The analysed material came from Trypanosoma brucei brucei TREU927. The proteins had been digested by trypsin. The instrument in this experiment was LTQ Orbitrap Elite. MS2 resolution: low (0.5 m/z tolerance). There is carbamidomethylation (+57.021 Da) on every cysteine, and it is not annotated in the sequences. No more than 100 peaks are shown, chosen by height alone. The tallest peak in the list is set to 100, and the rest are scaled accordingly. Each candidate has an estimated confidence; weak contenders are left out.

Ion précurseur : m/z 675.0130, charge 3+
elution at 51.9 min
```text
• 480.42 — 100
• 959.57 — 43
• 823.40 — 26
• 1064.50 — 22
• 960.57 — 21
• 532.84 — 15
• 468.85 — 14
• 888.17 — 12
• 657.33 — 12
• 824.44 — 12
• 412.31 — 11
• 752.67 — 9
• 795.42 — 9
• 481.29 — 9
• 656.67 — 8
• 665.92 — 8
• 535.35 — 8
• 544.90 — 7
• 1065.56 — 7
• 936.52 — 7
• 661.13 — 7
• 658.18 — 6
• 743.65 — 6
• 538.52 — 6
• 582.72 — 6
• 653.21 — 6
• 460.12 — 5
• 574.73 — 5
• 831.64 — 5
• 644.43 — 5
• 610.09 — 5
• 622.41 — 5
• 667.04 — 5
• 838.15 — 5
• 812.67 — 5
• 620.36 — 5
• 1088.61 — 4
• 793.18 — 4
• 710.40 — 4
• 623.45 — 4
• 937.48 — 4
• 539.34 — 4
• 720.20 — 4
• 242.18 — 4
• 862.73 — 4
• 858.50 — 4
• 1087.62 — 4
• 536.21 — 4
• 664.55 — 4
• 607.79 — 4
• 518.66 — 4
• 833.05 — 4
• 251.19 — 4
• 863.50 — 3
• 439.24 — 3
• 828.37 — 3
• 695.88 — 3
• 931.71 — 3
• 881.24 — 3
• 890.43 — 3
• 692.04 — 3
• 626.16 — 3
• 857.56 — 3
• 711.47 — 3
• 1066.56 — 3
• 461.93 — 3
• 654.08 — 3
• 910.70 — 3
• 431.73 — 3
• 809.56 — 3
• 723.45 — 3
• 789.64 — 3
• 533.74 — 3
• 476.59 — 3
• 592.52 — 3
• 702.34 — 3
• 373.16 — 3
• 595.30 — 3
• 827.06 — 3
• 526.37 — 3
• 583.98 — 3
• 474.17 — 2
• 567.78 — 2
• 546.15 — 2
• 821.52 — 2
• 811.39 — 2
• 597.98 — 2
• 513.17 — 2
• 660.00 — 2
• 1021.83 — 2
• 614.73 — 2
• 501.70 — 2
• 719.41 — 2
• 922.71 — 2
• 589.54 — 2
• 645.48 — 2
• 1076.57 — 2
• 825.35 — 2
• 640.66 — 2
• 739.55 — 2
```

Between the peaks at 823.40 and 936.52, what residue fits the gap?
The gap comes to 113.12. The residue that fits is leucine or isoleucine (L/I), residue mass 113.08.

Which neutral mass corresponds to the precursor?
2022.017 Da; that is (m/z − 1.00728) times 3.

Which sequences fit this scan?
DHDVQDILQPPNLVTYR [very high]

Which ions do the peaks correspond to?
412.31 is b7++; 468.85 is b8++; 480.42 is y8++; 532.84 is b9++; 595.30 is b5; 657.33 is y11++; 710.40 is b6; 795.42 is a7; 823.40 is b7; 824.44 is b7 13C; 936.52 is b8; 937.48 is b8 13C; 959.57 is y8; 960.57 is y8 13C; 1064.50 is b9; 1065.56 is b9 13C; 1087.62 is y9

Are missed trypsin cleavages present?
It has none.